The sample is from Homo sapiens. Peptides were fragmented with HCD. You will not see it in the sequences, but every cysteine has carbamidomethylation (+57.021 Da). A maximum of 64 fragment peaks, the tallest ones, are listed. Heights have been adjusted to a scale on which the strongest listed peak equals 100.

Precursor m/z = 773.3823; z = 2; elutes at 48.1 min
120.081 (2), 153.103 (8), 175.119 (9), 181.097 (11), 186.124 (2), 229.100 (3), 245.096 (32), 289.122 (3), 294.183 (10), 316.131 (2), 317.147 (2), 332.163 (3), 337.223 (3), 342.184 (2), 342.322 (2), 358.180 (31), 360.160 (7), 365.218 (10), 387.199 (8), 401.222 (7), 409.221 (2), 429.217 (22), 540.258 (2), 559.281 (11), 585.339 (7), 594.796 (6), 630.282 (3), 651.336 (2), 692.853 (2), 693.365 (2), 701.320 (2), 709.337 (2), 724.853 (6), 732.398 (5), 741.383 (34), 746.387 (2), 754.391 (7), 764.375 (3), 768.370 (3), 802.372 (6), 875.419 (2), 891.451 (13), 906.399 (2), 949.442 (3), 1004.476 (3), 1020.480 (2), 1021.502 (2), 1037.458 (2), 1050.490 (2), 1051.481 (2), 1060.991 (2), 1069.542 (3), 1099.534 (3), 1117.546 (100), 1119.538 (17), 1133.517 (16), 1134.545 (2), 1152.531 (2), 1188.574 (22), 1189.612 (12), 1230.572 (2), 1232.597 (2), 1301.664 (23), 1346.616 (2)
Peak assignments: 175.119 [y(1)]; 409.221 [y(3)]; 540.258 [y(4)]; 754.391 [y(6)]; 891.451 [y(7)]; 1117.546 [y(9)]; 559.281 [y(9)(2+)]; 1188.574 [y(10)]; 594.796 [y(10)(2+)]; 1301.664 [y(11)]; 651.336 [y(11)(2+)]; 724.853 [y(12)(2+)]; 245.096 [b(2)]; 358.180 [b(3)]; 429.217 [b(4)]; 1099.534 [y(9)-18]; 692.853 [y(12)-64(2+)]; 181.097 [b(2)-64]; 294.183 [b(3)-64]; 365.218 [b(4)-64]; 1119.538 [b(10)-18]; 401.222 [a(4)]; 741.383 [precursor-64(2+)]; 764.375 [precursor-18(2+)]; 332.163 [int. M(+15.99)LA]; 709.337 [int. PEHTLM]; 120.081 [imm F]
Matches:
1. PM(+15.99)LAPEHTLMSFR | confident
Mass error: +1.4 ppm
Backbone bonds with an ion: 9 of 12
Protein: Glycerophosphodiester phosphodiesterase domain-containing protein 5 (GDPD5, Q8WTR4)
Taxon: Homo sapiens